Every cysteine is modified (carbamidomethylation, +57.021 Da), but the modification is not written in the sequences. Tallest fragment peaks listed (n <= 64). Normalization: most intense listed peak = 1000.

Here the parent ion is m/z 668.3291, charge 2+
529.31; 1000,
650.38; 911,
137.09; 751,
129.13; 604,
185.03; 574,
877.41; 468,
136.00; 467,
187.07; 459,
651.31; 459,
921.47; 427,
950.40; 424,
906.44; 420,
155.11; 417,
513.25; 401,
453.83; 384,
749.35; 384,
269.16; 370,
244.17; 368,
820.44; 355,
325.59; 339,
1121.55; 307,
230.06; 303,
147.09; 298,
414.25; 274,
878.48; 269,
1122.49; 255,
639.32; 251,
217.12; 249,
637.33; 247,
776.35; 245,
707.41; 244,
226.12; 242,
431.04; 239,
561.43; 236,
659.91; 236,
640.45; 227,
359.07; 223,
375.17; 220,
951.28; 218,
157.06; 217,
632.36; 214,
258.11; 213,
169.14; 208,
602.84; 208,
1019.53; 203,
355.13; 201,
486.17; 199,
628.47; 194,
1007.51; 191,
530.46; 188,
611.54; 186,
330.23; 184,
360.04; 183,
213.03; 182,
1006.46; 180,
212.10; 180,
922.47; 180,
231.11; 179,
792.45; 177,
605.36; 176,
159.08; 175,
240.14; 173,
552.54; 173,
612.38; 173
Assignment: LTDEGAVHVNDR[Label:13C(6)15N(4)] (confidence 99%)
Modified residues: a heavy SILAC label on R12; Elemental formula: C48[13C]6H88N14[15N]4O21; Intensity explained: 33%; Bond coverage: 9 of 11; Protein: Protein transport protein Sec24B (SEC24B, O95487); Protein positions: 1127-1138; Neutral mass: 1334.644 Da
Matched peaks:
- 185.03: y1
- 414.25: y3
- 513.25: y4
- 650.38: y5
- 749.35: y6
- 375.17: y6^2
- 820.44: y7
- 877.41: y8
- 1006.46: y9
- 1121.55: y10
- 561.43: y10^2
- 330.23: b3
- 632.36: y5-H2O
- 1019.53: b10-NH3
- 187.07: a2
- 651.31: y5 13C
- 878.48: y8 13C
- 1122.49: y10 13C

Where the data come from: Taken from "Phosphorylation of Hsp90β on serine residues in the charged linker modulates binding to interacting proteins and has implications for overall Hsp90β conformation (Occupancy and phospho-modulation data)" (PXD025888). The sample originates from Homo sapiens. Spectra from Orbitrap Fusion. Expect fragment mass errors of up to 0.5 m/z.